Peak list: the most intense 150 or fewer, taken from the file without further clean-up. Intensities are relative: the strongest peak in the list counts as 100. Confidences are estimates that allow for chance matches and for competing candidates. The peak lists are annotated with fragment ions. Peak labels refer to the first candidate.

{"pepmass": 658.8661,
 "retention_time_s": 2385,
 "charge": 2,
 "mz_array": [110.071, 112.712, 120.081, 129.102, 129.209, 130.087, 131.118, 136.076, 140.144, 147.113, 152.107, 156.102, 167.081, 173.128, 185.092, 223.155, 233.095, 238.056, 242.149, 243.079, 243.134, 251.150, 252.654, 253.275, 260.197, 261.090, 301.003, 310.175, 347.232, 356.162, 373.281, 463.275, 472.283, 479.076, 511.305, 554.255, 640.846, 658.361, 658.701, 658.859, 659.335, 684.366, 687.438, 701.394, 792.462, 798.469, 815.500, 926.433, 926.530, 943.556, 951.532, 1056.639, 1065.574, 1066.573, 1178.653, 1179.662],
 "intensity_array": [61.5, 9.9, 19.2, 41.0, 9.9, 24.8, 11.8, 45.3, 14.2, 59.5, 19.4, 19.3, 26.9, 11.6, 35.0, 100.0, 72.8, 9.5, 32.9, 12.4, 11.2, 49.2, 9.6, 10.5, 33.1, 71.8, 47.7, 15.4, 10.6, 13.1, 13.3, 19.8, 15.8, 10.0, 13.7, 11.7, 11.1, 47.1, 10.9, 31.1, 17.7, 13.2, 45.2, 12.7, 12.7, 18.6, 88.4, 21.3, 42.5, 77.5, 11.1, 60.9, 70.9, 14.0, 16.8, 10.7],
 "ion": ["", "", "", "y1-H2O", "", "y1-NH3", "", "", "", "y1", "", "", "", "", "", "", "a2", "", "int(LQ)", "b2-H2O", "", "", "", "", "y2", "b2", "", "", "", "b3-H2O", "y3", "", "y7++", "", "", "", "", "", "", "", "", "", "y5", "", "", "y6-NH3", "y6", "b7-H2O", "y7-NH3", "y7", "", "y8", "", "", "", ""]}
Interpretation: EMLQQNK[+72.0211]ILK
Est. probability: 90%
Modified residues: lactylation on K7
Molecular formula: C57H101N15O18S
Theoretical neutral mass: 1315.7170 Da
Error: +0.5 ppm
Explained intensity: 46%
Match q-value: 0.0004
Observed mass: 1315.718 Da
Order not shown by the fragments: E1-M2, N6-K7

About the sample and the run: The sample was taken from Frankliniella sp. BIOUG14947-G11. Recorded for this sample: material: whole insect; extract: anti-lactyllysine immunoaffinity enrichment. Protease for the digest: trypsin. How were the spectra acquired? On Q Exactive HF, using HCD.